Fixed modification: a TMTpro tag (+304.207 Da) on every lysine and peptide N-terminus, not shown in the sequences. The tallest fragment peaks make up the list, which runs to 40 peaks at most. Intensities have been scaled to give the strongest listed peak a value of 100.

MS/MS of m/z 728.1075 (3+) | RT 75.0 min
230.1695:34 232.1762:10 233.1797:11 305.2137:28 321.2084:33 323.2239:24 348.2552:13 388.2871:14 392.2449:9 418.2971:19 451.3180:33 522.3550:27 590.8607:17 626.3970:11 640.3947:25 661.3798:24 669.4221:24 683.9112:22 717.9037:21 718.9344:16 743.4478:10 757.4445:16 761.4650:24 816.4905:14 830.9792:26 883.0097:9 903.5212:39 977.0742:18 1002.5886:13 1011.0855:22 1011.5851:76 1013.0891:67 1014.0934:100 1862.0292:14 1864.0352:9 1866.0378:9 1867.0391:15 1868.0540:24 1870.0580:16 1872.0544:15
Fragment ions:
m/z 451.32: y(1)
m/z 522.36: y(2)
m/z 669.42: y(3)
m/z 816.49: y(4)
m/z 903.52: y(5)
m/z 1002.59: y(6)
m/z 761.47: y(8)^2+
m/z 883.01: y(10)^2+
m/z 418.30: b(1)
m/z 661.38: b(3)
m/z 590.86: b(5)^2+
m/z 640.39: b(6)^2+
m/z 683.91: b(7)^2+
m/z 757.44: b(8)^2+
m/z 830.98: b(9)^2+
m/z 305.21: cleaved tag
Peptide candidates:
#1 IQDKSVSFFAK: 0.99
PTMs: only the fixed ones
Elemental formula: C83[13C]21H167N17[15N]6O26
Calculated monoisotopic mass: 2181.2979 Da
Error: +1.3 ppm
Share of listed intensity explained: 38%
Backbone bonds with an ion: 8 of 10
Measured neutral mass: 2181.301 Da

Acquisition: The sample derives from Homo sapiens. Sample details: strain: SK-MEL-28; material: melanoma cells. enzyme=trypsin. Fragment spectra were generated by HCD and measured on Orbitrap Exploris 480.